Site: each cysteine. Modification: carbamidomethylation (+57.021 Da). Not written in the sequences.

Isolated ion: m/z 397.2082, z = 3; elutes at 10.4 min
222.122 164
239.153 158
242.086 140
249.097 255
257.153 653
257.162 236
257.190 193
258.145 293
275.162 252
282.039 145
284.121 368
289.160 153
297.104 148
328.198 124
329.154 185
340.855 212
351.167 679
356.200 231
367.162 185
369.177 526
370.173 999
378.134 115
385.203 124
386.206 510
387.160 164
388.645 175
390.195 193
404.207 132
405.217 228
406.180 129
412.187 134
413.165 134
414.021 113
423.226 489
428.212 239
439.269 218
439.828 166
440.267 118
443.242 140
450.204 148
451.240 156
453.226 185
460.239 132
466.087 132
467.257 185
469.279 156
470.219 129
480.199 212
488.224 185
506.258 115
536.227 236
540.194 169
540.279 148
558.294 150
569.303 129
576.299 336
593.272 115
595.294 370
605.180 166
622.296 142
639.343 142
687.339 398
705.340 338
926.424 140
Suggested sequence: QKEVEATEQK [0.98]
Mods: none | Calculated mass: 1188.5986 Da | Share of listed intensity explained: 22% | Bond coverage: 5 of 9 | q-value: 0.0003 | Species: Caulobacter vibrioides | Precursor neutral mass: 1188.603 Da
Ion assignments: b2-H2O (239.153); b2 (257.162); y2-NH3 (258.145); b3-NH3 (369.177); b3 (386.206); y3 (404.207); b4-H2O (467.257); y5-H2O (558.294); y5 (576.299); y6-H2O (687.339); y6 (705.340)

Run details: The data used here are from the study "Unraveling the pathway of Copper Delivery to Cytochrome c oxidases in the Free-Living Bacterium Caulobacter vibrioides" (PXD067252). Sampled organism(s): Caulobacter vibrioides NA1000. Recorded for this sample: strain: NA1000; material: whole cells. Digestion enzyme: trypsin. Acquired on timsTOF Pro.